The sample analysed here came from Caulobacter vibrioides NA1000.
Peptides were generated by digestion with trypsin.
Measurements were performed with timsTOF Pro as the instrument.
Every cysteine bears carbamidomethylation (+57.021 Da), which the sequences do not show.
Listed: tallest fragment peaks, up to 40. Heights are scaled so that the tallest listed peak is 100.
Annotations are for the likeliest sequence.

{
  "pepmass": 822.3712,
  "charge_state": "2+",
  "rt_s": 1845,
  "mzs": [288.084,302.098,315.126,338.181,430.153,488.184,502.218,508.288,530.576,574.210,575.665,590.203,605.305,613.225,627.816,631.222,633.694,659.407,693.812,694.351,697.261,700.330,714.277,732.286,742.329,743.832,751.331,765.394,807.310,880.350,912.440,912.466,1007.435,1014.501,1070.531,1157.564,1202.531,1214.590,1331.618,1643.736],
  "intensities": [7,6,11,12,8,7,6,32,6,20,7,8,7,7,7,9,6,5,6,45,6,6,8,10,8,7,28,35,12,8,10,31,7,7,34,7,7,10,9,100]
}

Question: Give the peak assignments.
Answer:
int. GDD: 288.08
b4: 315.13
y2: 338.18
b5: 430.15
y4: 508.29
b7: 574.21
b8-H2O: 613.23
b8: 631.22
y6: 694.35
b9-H2O: 714.28
b9: 732.29
y15-H2O++: 742.33
y15++: 751.33
y7: 765.39
y8: 912.47
y10: 1070.53
y11: 1157.56
y12: 1214.59
precursor: 1643.74

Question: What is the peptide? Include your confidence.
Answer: AAGDDGSGTFAGEGLYR
Confidence in the match: high